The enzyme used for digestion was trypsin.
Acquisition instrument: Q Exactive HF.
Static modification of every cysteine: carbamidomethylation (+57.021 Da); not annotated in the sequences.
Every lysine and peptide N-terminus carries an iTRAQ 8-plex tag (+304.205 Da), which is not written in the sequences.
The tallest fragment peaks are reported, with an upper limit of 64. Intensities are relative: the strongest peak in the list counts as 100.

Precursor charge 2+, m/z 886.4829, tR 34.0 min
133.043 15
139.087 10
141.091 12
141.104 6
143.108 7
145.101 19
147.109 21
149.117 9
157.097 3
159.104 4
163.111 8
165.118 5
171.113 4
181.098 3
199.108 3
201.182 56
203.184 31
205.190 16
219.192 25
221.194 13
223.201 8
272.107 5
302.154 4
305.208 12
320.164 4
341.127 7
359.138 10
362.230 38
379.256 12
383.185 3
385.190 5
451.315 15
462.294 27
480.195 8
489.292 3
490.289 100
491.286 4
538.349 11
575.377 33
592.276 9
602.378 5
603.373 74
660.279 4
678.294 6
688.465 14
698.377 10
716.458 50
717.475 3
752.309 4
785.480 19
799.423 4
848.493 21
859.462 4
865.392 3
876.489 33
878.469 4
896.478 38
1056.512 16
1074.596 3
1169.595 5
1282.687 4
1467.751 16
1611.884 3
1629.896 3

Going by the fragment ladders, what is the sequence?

The neutral mass is 1770.951 Da for the 2+ precursor at m/z 886.4829.

y ladder from the C-terminus, baseline water + proton = 19.018:
y1 451.315: +432.297 = K(+304.21)
y2 538.349: +87.034 = S
y3 698.377: +160.028 = C(+57.02)
y4 799.423: +101.046 = T
y5 896.478: +97.055 = P
y6 1056.512: +160.034 = C(+57.02)
y7 1169.595: +113.083 = L/I
y8 1282.687: +113.092 = L/I
How far from the last y ion to MH+? 489.27 = possibly A + N, or G + Q, after taking off the terminal +304.21 (order not shown)

b ladder as read from the N-terminus, with a proton (1.007) as the base:
b1 362.230: +361.223 = G with the terminal +304.21
b2 490.289: +128.059 = Q
b3 603.373: +113.084 = L/I
b4 716.458: +113.085 = L/I
b5 876.489: +160.031 = C(+57.02)
b7 1074.596: +198.107 = possibly P + T (order not shown)
Remainder from the last b ion to MH+ minus water: 679.35 = a stretch that the mass alone does not identify

The matching sequence is GQLLCPTCSK, which has a calculated mass of 1770.958 Da. The steps do not tell L from I, so the letters chosen there are not shown by the ladders.

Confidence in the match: almost certain, 99%
Interpreted peaks: y1+ = 451.315 | y2+ = 538.349 | y3+ = 698.377 | y4+ = 799.423 | y5+ = 896.478 | y6+ = 1056.512 | y7+ = 1169.595 | y8+ = 1282.687 | b1+ = 362.230 | b2+ = 490.289 | b3+ = 603.373 | b4+ = 716.458 | b5+ = 876.489 | b7+ = 1074.596 | y5-H2O+ = 878.469 | b5-NH3+ = 859.462 | a2+ = 462.294 | a3+ = 575.377 | a4+ = 688.465 | a5+ = 848.493 | int PT-CO = 171.113 | int PT-H2O = 181.098 | int PT = 199.108 | int CPT-H2O = 341.127 | int CPT = 359.138 | C(cam) immonium = 133.043